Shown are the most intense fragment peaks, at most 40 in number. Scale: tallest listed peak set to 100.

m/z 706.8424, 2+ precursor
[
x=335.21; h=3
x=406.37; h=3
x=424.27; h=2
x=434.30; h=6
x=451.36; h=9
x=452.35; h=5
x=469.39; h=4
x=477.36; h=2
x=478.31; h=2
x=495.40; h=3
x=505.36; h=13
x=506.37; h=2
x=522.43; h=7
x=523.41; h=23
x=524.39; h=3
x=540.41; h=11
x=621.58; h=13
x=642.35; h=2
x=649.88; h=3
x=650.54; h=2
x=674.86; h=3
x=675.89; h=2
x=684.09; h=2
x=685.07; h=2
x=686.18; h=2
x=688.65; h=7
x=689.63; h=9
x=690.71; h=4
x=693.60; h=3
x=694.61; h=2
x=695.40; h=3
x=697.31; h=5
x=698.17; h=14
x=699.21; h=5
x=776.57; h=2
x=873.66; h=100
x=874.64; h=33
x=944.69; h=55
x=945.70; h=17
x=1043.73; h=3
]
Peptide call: NGPTVAPPSNDTSR - confident, 99%
Chemical formula: C57H93N19O23; Monoisotopic mass: 1411.6692 Da; Error: +0.8 ppm; Intensity explained: 74%; Cleavages seen: 6 of 13; Protein: Transcription factor Pur-alpha 1 (SELMODRAFT_138032, D8TEJ1); Taxon: Selaginella moellendorffii; Observed mass: 1411.670 Da; Residues whose order the peaks leave open: N1-G2, P3-T4, P8-N10, D11-R14
Fragment annotation:
* 451.36 = b5-H2O
* 469.39 = b5
* 478.31 = y4
* 523.41 = b6-NH3
* 524.39 = b6-NH3 M+1
* 540.41 = b6
* 621.58 = y12++
* 698.17 = prec-H2O++
* 776.57 = y7
* 873.66 = y8
* 874.64 = y8 M+1
* 944.69 = y9
* 945.70 = y9 M+1
* 1043.73 = y10

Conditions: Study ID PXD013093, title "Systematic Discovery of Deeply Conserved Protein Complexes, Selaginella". Sample source (organism): Selaginella moellendorffii. The sample: run type: fraction series; material: green tissue; extract: native protein extract, size exclusion chromatography; fraction: SEC fraction 23. Digest: trypsin. The spectra were recorded on Orbitrap Fusion Lumos. Fragments were measured at unit resolution, so match them within 0.5 m/z.